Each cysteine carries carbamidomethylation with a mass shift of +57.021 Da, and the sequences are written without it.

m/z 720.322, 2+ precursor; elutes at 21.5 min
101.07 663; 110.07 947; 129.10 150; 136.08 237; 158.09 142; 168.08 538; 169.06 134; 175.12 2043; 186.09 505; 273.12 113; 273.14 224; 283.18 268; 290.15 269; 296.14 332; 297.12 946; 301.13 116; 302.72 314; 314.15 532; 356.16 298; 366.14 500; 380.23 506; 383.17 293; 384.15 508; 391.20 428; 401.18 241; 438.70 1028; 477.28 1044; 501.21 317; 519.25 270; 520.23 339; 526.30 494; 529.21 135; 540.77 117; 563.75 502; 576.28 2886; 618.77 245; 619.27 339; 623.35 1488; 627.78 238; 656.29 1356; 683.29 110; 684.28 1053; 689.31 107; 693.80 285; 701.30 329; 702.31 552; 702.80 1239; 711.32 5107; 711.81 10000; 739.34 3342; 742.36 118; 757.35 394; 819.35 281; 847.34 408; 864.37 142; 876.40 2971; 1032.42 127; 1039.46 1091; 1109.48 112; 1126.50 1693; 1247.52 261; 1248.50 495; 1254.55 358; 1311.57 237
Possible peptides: {"QGQSYHYGQTDR": "secure, 99%"}
Molecular formula: C60H86N20O22; Calculated mass: 1438.6226 Da; Species: Homo sapiens; Neutral mass: 1438.629 Da; Order taken from the database: none
Fragment ions:
101.07,a1
110.07,Imm-H
136.08,Imm-Y
158.09,a2
168.08,b2-H2O
169.06,b2-NH3
175.12,y1
186.09,b2
273.12,y2-NH3
273.14,internal-YH-CO
290.15,y2
296.14,b3-H2O
297.12,b3-NH3
301.13,internal-YH
314.15,b3
383.17,b4-H2O
384.15,b4-NH3
391.20,y3
401.18,b4
438.70,y7(2+)
519.25,y4
520.23,y8(2+)
563.75,y9(2+)
576.28,y5
618.77,y10-H2O(2+)
619.27,y10-NH3(2+)
627.78,y10(2+)
656.29,y11(2+)
683.29,b6-H2O
684.28,b6-NH3
701.30,b6
711.32,p-H2O(2+)
711.81,p-NH3(2+)
739.34,y6
847.34,b7-NH3
864.37,b7
876.40,y7
1032.42,b9-NH3
1039.46,y8
1109.48,y9-NH3
1126.50,y9
1247.52,b11-H2O
1248.50,b11-NH3
1254.55,y10
1311.57,y11

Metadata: The sample under study is from Homo sapiens. Sample details: material: saliva; clinical group: healthy. Enzyme used for proteolysis: trypsin. The fragmentation method was HCD.